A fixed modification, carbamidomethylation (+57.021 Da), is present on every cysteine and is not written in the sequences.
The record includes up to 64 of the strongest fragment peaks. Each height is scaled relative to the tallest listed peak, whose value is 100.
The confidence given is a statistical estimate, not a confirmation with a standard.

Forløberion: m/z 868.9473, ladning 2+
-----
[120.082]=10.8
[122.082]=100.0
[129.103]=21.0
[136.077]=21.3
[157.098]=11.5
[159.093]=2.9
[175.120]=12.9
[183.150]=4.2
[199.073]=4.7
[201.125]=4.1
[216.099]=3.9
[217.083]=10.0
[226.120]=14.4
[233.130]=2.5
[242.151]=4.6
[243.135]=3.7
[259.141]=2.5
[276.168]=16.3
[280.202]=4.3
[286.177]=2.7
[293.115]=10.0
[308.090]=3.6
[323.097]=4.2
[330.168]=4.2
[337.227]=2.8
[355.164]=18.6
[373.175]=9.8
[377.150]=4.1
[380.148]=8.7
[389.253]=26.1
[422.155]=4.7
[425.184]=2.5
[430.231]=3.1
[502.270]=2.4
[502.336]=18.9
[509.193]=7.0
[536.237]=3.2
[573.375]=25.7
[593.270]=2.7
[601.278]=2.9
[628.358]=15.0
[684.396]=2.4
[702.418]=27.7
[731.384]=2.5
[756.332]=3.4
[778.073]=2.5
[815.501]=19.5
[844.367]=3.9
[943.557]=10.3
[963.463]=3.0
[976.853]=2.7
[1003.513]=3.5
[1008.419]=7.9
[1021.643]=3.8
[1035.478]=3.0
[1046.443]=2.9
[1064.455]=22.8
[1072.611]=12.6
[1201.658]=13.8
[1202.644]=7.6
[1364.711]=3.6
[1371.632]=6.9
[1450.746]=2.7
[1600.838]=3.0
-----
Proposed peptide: (carb)-ISEYEEQLEALLTR (confidence 85%) or another sequence or form (confidence 15%)
Molecular formula: C75H121N19O28 | Calculated monoisotopic mass: 1735.8628 Da | Precursor error: +9.9 ppm | Explained intensity: 57% | Bonds covered: 12 of 13 | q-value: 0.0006
Annotated peaks:
a1+: 129.103
imm(Y): 136.077
b1+: 157.098
y1+: 175.120
int. SE-H2O: 199.073
int. SE: 217.083
b2-H2O+: 226.120
int. QL: 242.151
int. LE: 243.135
y2-NH3+: 259.141
y2+: 276.168
int. EY: 293.115
b3-H2O+: 355.164
b3+: 373.175
int. SEY: 380.148
y3+: 389.253
int. EYE: 422.155
y4+: 502.336
int. SEYE: 509.193
b4+: 536.237
y5+: 573.375
y6+: 702.418
y7+: 815.501
y8+: 943.557
b8+: 1035.478
y9+: 1072.611
y10+: 1201.658
y11+: 1364.711

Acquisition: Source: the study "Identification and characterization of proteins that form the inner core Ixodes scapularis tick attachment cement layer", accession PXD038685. Organisms in this study: Ixodes scapularis and Oryctolagus cuniculus. The study identifies proteins forming the inner core layer of Ixodes scapularis attachment cement, aiming to find targets whose disruption would prevent tick feeding. Cement was isolated by laser-capture microdissection from cryosections of rabbit skin biopsies at sites where adult female ticks had been attached for 6 h or 24 h, and proteins were identified by LC-MS/MS, with unfed tick mouthparts used for comparison. Sample conditions: extract: urea protein extract, trypsin digest. Proteins were proteolysed with trypsin. MS used: Q Exactive HF.